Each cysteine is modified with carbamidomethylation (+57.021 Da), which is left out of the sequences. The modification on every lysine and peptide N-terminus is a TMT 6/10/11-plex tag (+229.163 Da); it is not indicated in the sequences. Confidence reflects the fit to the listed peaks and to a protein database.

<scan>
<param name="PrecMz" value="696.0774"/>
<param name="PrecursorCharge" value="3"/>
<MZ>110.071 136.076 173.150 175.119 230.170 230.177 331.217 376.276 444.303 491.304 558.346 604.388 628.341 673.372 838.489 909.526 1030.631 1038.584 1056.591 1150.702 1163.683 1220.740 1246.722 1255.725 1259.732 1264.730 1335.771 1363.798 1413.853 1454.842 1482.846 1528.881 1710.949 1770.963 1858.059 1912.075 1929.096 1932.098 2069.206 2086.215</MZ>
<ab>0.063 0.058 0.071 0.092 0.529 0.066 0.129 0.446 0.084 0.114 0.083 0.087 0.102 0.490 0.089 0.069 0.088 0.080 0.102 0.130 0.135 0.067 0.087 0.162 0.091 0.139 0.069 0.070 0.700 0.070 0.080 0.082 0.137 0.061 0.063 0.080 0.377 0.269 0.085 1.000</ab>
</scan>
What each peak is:
y1: 376.276
y2: 491.304
y3: 604.388
y5: 838.489
y6: 909.526
y7: 1056.591
y8: 1413.853
y9: 1528.881
b1: 331.217
b2: 444.303
b3: 558.346
b4: 673.372
b5: 1030.631
b8: 1335.771
b9: 1482.846
b11: 1710.949
y7-H2O: 1038.584
a9: 1454.842
p: 2086.215
whole tag: 230.170
Proposed peptide: TLNN[+0.9840]KFASFIDK
Assignment confidence: confident
Lower-ranked matches: nothing close
Formula: C88[13C]12H159N18[15N]3O26
Theoretical neutral mass: 2085.2079 Da
Share of listed intensity explained: 67%
Cleavages seen: 11 of 11
Observed mass: 2085.210 Da
Residues whose order the peaks leave open: none

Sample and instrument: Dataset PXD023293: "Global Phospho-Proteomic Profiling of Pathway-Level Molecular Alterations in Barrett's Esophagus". The sample under study is from Homo sapiens. Conditions of this sample: material: esophageal biopsy; multiplexed: Barrett's esophagus, paired adjacent normal and non-Barrett's control biopsies. Digestion of the proteins employed trypsin. Tandem mass spectra were obtained on Q Exactive HF-X. Fragment m/z values are singly charged equivalents where a charge could be assigned, and as recorded otherwise.